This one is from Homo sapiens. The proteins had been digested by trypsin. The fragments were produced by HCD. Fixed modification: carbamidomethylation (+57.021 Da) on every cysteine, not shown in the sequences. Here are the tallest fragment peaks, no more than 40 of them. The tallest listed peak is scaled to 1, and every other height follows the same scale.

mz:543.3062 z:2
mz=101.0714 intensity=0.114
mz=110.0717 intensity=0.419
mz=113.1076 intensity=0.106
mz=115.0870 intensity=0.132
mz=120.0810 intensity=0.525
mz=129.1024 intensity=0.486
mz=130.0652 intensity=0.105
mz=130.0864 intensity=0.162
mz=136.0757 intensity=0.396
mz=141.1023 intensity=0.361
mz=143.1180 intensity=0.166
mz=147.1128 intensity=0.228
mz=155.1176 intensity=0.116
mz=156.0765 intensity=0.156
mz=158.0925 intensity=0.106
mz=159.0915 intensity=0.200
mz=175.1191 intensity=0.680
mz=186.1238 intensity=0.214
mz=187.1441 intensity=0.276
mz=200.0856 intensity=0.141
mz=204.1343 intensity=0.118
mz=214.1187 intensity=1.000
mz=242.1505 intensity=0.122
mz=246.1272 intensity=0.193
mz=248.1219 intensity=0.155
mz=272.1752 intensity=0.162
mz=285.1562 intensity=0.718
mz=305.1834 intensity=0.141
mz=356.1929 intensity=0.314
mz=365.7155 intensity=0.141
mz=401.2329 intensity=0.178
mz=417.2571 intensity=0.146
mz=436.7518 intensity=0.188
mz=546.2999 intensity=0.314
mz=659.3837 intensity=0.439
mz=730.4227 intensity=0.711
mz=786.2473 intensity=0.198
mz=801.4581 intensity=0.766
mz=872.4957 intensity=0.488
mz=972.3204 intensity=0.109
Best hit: [+43.0058]-GLAAALENKR - firm, 99%
Elemental formula: C45H80N16O15 | Calculated monoisotopic mass: 1084.5989 Da | Protein match: Glutathione hydrolase 1 proenzyme (GGT1, P19440) | Residues: 173-182 | Taxon: Homo sapiens
Peak assignments: y1 at 175.1191; y3 at 417.2571; y4 at 546.2999; y5 at 659.3837; y6 at 730.4227; y6²⁺ at 365.7155; y7 at 801.4581; y7²⁺ at 401.2329; y8 at 872.4957; y8²⁺ at 436.7518; b2 at 214.1187; b3 at 285.1562; b4 at 356.1929; y1-NH3 at 158.0925; a2 at 186.1238